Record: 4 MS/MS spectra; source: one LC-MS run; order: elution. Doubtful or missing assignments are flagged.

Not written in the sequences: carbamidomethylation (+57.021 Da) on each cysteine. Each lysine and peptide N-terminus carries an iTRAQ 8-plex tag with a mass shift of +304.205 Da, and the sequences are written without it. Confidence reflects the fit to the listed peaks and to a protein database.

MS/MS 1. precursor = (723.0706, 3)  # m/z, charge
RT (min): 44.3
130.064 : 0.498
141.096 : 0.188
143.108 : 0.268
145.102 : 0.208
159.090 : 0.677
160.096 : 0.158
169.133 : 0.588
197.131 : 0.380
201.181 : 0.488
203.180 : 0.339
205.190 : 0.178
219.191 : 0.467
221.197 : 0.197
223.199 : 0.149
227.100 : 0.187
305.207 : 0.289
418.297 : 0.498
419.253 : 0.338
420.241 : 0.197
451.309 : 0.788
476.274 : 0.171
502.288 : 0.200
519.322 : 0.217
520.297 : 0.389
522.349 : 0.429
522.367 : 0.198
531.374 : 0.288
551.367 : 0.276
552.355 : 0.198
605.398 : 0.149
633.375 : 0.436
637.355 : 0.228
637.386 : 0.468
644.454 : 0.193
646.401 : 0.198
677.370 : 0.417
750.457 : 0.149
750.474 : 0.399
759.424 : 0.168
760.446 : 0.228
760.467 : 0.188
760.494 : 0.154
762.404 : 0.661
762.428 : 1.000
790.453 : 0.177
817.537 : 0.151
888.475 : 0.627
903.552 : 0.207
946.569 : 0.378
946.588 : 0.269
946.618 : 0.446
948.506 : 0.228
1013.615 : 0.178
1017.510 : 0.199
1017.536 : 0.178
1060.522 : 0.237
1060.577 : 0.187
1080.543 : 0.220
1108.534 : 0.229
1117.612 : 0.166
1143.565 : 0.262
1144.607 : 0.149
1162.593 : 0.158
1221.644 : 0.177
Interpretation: NTLEWCLPVIDAK [0.99]
Calculated monoisotopic mass: 2166.1968 Da
Precursor mass error: -3.2 ppm
Protein's organism: Felis catus
Neutral mass: 2166.190 Da
Explained peaks:
130.064 : 0.498 <unknown>
141.096 : 0.188 <unknown>
143.108 : 0.268 <unknown>
145.102 : 0.208 <unknown>
159.090 : 0.677 <immonium W>
160.096 : 0.158 <immonium W 13C>
169.133 : 0.588 <unknown>
197.131 : 0.380 <unknown>
201.181 : 0.488 <unknown>
203.180 : 0.339 <unknown>
205.190 : 0.178 <unknown>
219.191 : 0.467 <unknown>
221.197 : 0.197 <unknown>
223.199 : 0.149 <unknown>
227.100 : 0.187 <unknown>
305.207 : 0.289 <unknown>
418.297 : 0.498 <unknown>
419.253 : 0.338 <b1>
420.241 : 0.197 <unknown>
451.309 : 0.788 <unknown>
476.274 : 0.171 <unknown>
502.288 : 0.200 <b2-H2O>
519.322 : 0.217 <unknown>
520.297 : 0.389 <b2>
522.349 : 0.429 <y2>
522.367 : 0.198 <unknown>
531.374 : 0.288 <unknown>
551.367 : 0.276 <unknown>
552.355 : 0.198 <unknown>
605.398 : 0.149 <a3>
633.375 : 0.436 <unknown>
637.355 : 0.228 <unknown>
637.386 : 0.468 <y3>
644.454 : 0.193 <unknown>
646.401 : 0.198 <unknown>
677.370 : 0.417 <unknown>
750.457 : 0.149 <unknown>
750.474 : 0.399 <y4>
759.424 : 0.168 <unknown>
760.446 : 0.228 <unknown>
760.467 : 0.188 <unknown>
760.494 : 0.154 <unknown>
762.404 : 0.661 <unknown>
762.428 : 1.000 <b4>
790.453 : 0.177 <unknown>
817.537 : 0.151 <unknown>
888.475 : 0.627 <unknown>
903.552 : 0.207 <unknown>
946.569 : 0.378 <unknown>
946.588 : 0.269 <y6>
946.618 : 0.446 <unknown>
948.506 : 0.228 <b5>
1013.615 : 0.178 <unknown>
1017.510 : 0.199 <unknown>
1017.536 : 0.178 <unknown>
1060.522 : 0.237 <unknown>
1060.577 : 0.187 <unknown>
1080.543 : 0.220 <a6>
1108.534 : 0.229 <b6>
1117.612 : 0.166 <unknown>
1143.565 : 0.262 <unknown>
1144.607 : 0.149 <unknown>
1162.593 : 0.158 <unknown>
1221.644 : 0.177 <b7>

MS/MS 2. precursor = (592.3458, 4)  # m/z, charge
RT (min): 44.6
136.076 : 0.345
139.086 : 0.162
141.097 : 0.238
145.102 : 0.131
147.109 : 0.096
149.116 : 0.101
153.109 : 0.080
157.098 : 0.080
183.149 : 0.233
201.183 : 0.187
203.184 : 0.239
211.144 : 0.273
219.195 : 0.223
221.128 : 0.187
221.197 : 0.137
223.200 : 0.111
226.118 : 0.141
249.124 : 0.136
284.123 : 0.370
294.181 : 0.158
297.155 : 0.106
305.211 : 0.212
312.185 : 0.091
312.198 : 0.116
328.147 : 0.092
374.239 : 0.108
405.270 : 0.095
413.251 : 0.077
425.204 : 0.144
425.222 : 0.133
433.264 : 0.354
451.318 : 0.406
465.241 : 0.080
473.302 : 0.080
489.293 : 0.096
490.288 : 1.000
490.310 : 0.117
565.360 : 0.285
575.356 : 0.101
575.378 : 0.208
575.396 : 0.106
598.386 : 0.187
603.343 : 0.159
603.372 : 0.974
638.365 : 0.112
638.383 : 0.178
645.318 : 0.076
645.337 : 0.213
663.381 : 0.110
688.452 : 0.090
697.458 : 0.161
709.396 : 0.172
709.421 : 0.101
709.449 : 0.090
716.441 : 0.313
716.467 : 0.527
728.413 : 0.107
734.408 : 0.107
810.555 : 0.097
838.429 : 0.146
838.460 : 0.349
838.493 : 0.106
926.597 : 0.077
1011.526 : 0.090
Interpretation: CVVALATDPNILSLSGK [0.50]; or something unlisted [0.50]
Neutral mass: 2365.354 Da
Explained peaks:
136.076 : 0.345 <unknown>
139.086 : 0.162 <unknown>
141.097 : 0.238 <unknown>
145.102 : 0.131 <unknown>
147.109 : 0.096 <unknown>
149.116 : 0.101 <unknown>
153.109 : 0.080 <unknown>
157.098 : 0.080 <unknown>
183.149 : 0.233 <unknown>
201.183 : 0.187 <unknown>
203.184 : 0.239 <unknown>
211.144 : 0.273 <unknown>
219.195 : 0.223 <unknown>
221.128 : 0.187 <unknown>
221.197 : 0.137 <unknown>
223.200 : 0.111 <unknown>
226.118 : 0.141 <unknown>
249.124 : 0.136 <unknown>
284.123 : 0.370 <unknown>
294.181 : 0.158 <unknown>
297.155 : 0.106 <unknown>
305.211 : 0.212 <cleaved tag>
312.185 : 0.091 <unknown>
312.198 : 0.116 <unknown>
328.147 : 0.092 <unknown>
374.239 : 0.108 <unknown>
405.270 : 0.095 <unknown>
413.251 : 0.077 <unknown>
425.204 : 0.144 <unknown>
425.222 : 0.133 <unknown>
433.264 : 0.354 <unknown>
451.318 : 0.406 <y1>
465.241 : 0.080 <b1>
473.302 : 0.080 <unknown>
489.293 : 0.096 <unknown>
490.288 : 1.000 <unknown>
490.310 : 0.117 <unknown>
565.360 : 0.285 <unknown>
575.356 : 0.101 <unknown>
575.378 : 0.208 <unknown>
575.396 : 0.106 <unknown>
598.386 : 0.187 <unknown>
603.343 : 0.159 <unknown>
603.372 : 0.974 <unknown>
638.365 : 0.112 <unknown>
638.383 : 0.178 <unknown>
645.318 : 0.076 <unknown>
645.337 : 0.213 <unknown>
663.381 : 0.110 <b3>
688.452 : 0.090 <unknown>
697.458 : 0.161 <unknown>
709.396 : 0.172 <unknown>
709.421 : 0.101 <unknown>
709.449 : 0.090 <unknown>
716.441 : 0.313 <unknown>
716.467 : 0.527 <unknown>
728.413 : 0.107 <unknown>
734.408 : 0.107 <b4>
810.555 : 0.097 <unknown>
838.429 : 0.146 <unknown>
838.460 : 0.349 <unknown>
838.493 : 0.106 <unknown>
926.597 : 0.077 <unknown>
1011.526 : 0.090 <unknown>

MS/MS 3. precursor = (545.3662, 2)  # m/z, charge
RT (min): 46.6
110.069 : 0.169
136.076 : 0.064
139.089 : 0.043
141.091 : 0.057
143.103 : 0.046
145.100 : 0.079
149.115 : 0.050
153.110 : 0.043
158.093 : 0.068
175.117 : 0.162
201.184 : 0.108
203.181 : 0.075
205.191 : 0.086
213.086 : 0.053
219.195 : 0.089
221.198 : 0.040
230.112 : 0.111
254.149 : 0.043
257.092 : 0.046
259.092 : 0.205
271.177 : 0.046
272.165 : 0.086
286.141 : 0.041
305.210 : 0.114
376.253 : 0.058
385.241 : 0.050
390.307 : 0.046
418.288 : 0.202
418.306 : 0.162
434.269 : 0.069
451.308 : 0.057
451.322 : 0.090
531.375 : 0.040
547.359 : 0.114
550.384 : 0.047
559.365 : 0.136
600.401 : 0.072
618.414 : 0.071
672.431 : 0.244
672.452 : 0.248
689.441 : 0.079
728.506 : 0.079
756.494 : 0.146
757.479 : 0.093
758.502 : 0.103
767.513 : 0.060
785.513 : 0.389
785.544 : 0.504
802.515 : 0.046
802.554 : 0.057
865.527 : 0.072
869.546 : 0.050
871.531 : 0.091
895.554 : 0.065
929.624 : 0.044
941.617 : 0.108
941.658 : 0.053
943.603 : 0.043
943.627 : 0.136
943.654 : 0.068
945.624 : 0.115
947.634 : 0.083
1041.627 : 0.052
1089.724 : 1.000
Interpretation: LLSALIR [0.75]; or LLSALLR [0.05]; or IISAILR [0.05]
Leucine and isoleucine cannot be told apart here.
Neutral mass: 1088.718 Da
Explained peaks (best match):
110.069 : 0.169 <unknown>
136.076 : 0.064 <unknown>
139.089 : 0.043 <unknown>
141.091 : 0.057 <unknown>
143.103 : 0.046 <unknown>
145.100 : 0.079 <unknown>
149.115 : 0.050 <unknown>
153.110 : 0.043 <unknown>
158.093 : 0.068 <y1-NH3>
175.117 : 0.162 <y1>
201.184 : 0.108 <unknown>
203.181 : 0.075 <unknown>
205.191 : 0.086 <unknown>
213.086 : 0.053 <unknown>
219.195 : 0.089 <unknown>
221.198 : 0.040 <unknown>
230.112 : 0.111 <unknown>
254.149 : 0.043 <unknown>
257.092 : 0.046 <unknown>
259.092 : 0.205 <unknown>
271.177 : 0.046 <y2-NH3>
272.165 : 0.086 <unknown>
286.141 : 0.041 <unknown>
305.210 : 0.114 <cleaved tag>
376.253 : 0.058 <unknown>
385.241 : 0.050 <unknown>
390.307 : 0.046 <unknown>
418.288 : 0.202 <b1>
418.306 : 0.162 <unknown>
434.269 : 0.069 <unknown>
451.308 : 0.057 <unknown>
451.322 : 0.090 <unknown>
531.375 : 0.040 <b2>
547.359 : 0.114 <unknown>
550.384 : 0.047 <unknown>
559.365 : 0.136 <unknown>
600.401 : 0.072 <b3-H2O>
618.414 : 0.071 <b3>
672.431 : 0.244 <y6>
672.452 : 0.248 <unknown>
689.441 : 0.079 <b4>
728.506 : 0.079 <unknown>
756.494 : 0.146 <unknown>
757.479 : 0.093 <unknown>
758.502 : 0.103 <unknown>
767.513 : 0.060 <unknown>
785.513 : 0.389 <unknown>
785.544 : 0.504 <unknown>
802.515 : 0.046 <b5>
802.554 : 0.057 <unknown>
865.527 : 0.072 <unknown>
869.546 : 0.050 <unknown>
871.531 : 0.091 <unknown>
895.554 : 0.065 <unknown>
929.624 : 0.044 <unknown>
941.617 : 0.108 <unknown>
941.658 : 0.053 <unknown>
943.603 : 0.043 <unknown>
943.627 : 0.136 <unknown>
943.654 : 0.068 <unknown>
945.624 : 0.115 <unknown>
947.634 : 0.083 <unknown>
1041.627 : 0.052 <unknown>
1089.724 : 1.000 <p>

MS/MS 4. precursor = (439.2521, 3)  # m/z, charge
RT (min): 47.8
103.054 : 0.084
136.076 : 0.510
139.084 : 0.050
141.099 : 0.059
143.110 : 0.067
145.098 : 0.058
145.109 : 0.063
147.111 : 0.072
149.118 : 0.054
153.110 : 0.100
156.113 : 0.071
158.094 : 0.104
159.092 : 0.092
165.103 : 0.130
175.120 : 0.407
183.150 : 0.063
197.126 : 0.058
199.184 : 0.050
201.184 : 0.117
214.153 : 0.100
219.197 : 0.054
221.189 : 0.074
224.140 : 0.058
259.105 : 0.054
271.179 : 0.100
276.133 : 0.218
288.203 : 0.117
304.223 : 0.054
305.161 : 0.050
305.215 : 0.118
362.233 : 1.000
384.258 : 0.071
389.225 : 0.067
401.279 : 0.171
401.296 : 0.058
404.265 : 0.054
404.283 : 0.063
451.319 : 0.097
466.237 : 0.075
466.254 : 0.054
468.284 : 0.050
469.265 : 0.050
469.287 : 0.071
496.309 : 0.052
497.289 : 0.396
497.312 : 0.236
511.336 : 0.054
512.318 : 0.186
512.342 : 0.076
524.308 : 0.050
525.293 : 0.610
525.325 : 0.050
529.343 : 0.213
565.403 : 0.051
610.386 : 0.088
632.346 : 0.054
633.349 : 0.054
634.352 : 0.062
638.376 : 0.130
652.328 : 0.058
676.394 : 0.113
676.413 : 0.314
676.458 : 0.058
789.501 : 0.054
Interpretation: VFLWGSFR [0.80]; or something unlisted [0.20]
Neutral mass: 1314.734 Da
Explained peaks:
103.054 : 0.084 <unknown>
136.076 : 0.510 <unknown>
139.084 : 0.050 <unknown>
141.099 : 0.059 <unknown>
143.110 : 0.067 <unknown>
145.098 : 0.058 <unknown>
145.109 : 0.063 <unknown>
147.111 : 0.072 <unknown>
149.118 : 0.054 <unknown>
153.110 : 0.100 <unknown>
156.113 : 0.071 <unknown>
158.094 : 0.104 <y1-NH3>
159.092 : 0.092 <immonium W>
165.103 : 0.130 <unknown>
175.120 : 0.407 <y1>
183.150 : 0.063 <unknown>
197.126 : 0.058 <unknown>
199.184 : 0.050 <unknown>
201.184 : 0.117 <unknown>
214.153 : 0.100 <unknown>
219.197 : 0.054 <unknown>
221.189 : 0.074 <unknown>
224.140 : 0.058 <unknown>
259.105 : 0.054 <unknown>
271.179 : 0.100 <unknown>
276.133 : 0.218 <unknown>
288.203 : 0.117 <unknown>
304.223 : 0.054 <unknown>
305.161 : 0.050 <y2-NH3>
305.215 : 0.118 <cleaved tag>
362.233 : 1.000 <unknown>
384.258 : 0.071 <unknown>
389.225 : 0.067 <unknown>
401.279 : 0.171 <unknown>
401.296 : 0.058 <unknown>
404.265 : 0.054 <unknown>
404.283 : 0.063 <b1>
451.319 : 0.097 <unknown>
466.237 : 0.075 <y4>
466.254 : 0.054 <unknown>
468.284 : 0.050 <unknown>
469.265 : 0.050 <unknown>
469.287 : 0.071 <unknown>
496.309 : 0.052 <unknown>
497.289 : 0.396 <unknown>
497.312 : 0.236 <unknown>
511.336 : 0.054 <unknown>
512.318 : 0.186 <unknown>
512.342 : 0.076 <unknown>
524.308 : 0.050 <unknown>
525.293 : 0.610 <unknown>
525.325 : 0.050 <unknown>
529.343 : 0.213 <unknown>
565.403 : 0.051 <unknown>
610.386 : 0.088 <unknown>
632.346 : 0.054 <unknown>
633.349 : 0.054 <unknown>
634.352 : 0.062 <unknown>
638.376 : 0.130 <unknown>
652.328 : 0.058 <y5>
676.394 : 0.113 <unknown>
676.413 : 0.314 <unknown>
676.458 : 0.058 <unknown>
789.501 : 0.054 <unknown>

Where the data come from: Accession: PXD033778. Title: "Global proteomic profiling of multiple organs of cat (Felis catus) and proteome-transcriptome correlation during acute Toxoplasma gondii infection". Organism: Felis catus. Conditions of this sample: time: 7 days post-infection. The digesting enzyme was trypsin. The experiment used TripleTOF 5600 as its mass spectrometer.